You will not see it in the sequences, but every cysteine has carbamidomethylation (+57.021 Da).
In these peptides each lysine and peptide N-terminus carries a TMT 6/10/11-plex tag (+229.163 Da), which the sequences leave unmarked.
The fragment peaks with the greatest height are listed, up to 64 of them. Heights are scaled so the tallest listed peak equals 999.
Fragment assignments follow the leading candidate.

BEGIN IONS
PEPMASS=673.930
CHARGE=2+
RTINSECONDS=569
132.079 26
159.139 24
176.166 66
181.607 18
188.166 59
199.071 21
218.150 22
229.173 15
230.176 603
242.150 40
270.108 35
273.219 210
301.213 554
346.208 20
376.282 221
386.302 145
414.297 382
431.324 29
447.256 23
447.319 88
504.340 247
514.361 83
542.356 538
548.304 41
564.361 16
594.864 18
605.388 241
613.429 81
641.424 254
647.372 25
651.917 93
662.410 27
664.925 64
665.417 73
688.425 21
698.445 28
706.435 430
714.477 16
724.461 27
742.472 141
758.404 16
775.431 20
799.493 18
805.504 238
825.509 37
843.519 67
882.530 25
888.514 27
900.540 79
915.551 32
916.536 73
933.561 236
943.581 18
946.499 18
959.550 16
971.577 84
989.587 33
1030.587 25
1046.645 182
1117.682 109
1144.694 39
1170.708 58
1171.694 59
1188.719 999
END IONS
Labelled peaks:
mz,ion
376.282,y1 +K
447.319,y2 +A
504.340,y3 +G
605.388,y4 +T
706.435,y5 +T
805.504,y6 +V
933.561,y7 +Q
1046.645,y8 +I
301.213,b1 +A
414.297,b2 +I
542.356,b3 +Q
641.424,b4 +V
742.472,b5 +T
843.519,b6 +T
900.540,b7 +G
971.577,b8 +A
688.425,y5-H2O
915.551,y7-H2O
916.536,y7-NH3
724.461,b5-H2O
825.509,b6-H2O
882.530,b7-H2O
273.219,a1
386.302,a2
514.361,a3
613.429,a4
714.477,a5
943.581,a8
664.925,precursor-H2O^2
665.417,precursor-NH3^2
242.150,internal IQ
Candidate: AIQVTTGAK
Match probability: 0.99
Mods: only the fixed ones
Cleavages seen: 8 of 8
Species: Escherichia coli
Residues whose order the peaks leave open: none

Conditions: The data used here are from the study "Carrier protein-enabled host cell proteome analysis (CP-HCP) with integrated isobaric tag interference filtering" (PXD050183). The sample comes from Escherichia coli. Digest: trypsin. Instrument: Orbitrap Fusion (fragmentation by HCD).